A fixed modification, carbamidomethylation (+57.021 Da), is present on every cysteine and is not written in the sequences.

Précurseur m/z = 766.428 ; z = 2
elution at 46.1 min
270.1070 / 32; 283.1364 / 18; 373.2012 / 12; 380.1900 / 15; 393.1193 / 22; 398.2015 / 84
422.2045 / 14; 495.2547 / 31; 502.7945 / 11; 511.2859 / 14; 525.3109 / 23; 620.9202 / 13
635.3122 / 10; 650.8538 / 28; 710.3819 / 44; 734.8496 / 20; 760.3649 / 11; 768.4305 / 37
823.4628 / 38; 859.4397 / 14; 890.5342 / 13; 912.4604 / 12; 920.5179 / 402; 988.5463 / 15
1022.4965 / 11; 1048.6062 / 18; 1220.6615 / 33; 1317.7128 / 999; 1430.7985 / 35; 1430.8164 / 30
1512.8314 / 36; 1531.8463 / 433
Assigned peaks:
* 710.3819 = y6+
* 823.4628 = y7+
* 920.5179 = y8+
* 1048.6062 = y9+
* 1220.6615 = y11+
* 1317.7128 = y12+
* 1430.7985 = y13+
* 422.2045 = y3-NH3+
* 502.7945 = b10-H2O++
* 1531.8463 = precursor+
* 270.1070 = int. PGD
* 398.2015 = int. PGDK
* 495.2547 = int. PGDKP
ID: TLPGDKPLLSAYTR [firm, 99%]
Chemical formula: C69H114N18O21
Monoisotopic mass: 1530.8406 Da
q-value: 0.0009
Neutral mass: 1530.841 Da

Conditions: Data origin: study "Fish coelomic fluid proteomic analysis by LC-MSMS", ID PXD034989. The peptides result from digestion with trypsin. Acquired on timsTOF Pro.